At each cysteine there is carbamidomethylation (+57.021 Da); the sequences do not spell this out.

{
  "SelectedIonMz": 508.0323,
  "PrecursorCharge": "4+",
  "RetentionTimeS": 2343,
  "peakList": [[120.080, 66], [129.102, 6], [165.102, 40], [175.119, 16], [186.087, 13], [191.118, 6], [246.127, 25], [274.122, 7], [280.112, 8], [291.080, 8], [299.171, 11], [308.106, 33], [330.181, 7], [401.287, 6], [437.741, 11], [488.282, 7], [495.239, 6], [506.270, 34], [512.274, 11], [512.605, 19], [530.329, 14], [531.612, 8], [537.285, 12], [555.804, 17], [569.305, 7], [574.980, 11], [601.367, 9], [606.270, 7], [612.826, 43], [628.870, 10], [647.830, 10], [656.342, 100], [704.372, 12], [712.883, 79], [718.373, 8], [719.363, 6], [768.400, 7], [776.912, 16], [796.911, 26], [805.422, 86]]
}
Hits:
* TKQTENASQAKQLAELLR	good
Modifications: none
Calculated monoisotopic mass: 2028.0964 Da
Precursor mass error: +1.8 ppm
Cleavages seen: 5 of 17
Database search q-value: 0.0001
From protein: Methylcytosine dioxygenase TET2 (TET2, Q6N021)
Location: 1499-1516
Observed mass: 2028.100 Da
Peak assignments: 175.12 [y1] | 401.29 [y3] | 530.33 [y4] | 601.37 [y5] | 628.87 [y11²⁺]

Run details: Biological source: Homo sapiens. The sample: strain: HAP1; material: cells; genotype: ADO knockout, transfected with JUNB-FLAG plasmid; health: chronic myelogenous leukemia derived cell line; treatment: non-targeting control siRNA; dose: 25 nM siRNA; medium: IMDM; extract: JUNB-FLAG immunoprecipitation (Flag-Trap), Arg-C digest. Setup: Orbitrap Eclipse, HCD.